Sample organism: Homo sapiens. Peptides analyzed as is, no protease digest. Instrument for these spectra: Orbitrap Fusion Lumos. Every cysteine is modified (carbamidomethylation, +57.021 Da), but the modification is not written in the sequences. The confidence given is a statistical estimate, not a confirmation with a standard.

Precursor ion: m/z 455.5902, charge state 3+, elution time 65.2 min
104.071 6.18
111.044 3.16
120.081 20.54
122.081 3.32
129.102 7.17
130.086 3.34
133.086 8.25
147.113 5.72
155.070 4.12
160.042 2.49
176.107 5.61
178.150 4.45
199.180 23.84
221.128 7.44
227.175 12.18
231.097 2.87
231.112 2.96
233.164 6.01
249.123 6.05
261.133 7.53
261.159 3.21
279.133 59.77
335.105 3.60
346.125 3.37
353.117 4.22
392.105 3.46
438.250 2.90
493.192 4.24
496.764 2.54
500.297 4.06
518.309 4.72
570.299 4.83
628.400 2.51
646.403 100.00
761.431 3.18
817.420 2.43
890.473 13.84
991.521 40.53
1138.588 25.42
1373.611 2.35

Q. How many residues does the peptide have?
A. It contains 11 residues.

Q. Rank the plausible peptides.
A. ILFTEDPRVFK
Probability: 99%

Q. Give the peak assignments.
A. 646.403 = y5 | 991.521 = y8 | 1138.588 = y9 | 199.180 = a2 | 120.081 = immonium F | 890.473 = y7 | 227.175 = b2 | 221.128 = int. FT-28 | 129.102 = y1-18 | 249.123 = int. FT | 233.164 = int. LF-28 | 147.113 = y1 | 493.192 = int. FTED | 500.297 = int. PRVF | 346.125 = int. TED | 130.086 = y1-17 | 261.159 = int. LF | 761.431 = y6 | 231.112 = int. FT-18 | 231.097 = int. TE

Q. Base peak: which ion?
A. Peak m/z 646.403 -> y5: the last 5 residues (PRVFK), charge 1+.

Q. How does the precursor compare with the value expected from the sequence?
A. A theoretical m/z of 455.5906 puts the error at -0.9 ppm.

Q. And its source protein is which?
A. Intermembrane lipid transfer protein VPS13A (VPS13A, Q96RL7), residues 2499 to 2509.

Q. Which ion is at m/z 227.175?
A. You are looking at b2 at m/z 227.175, which corresponds to the first 2 residues (IL), charge 1+.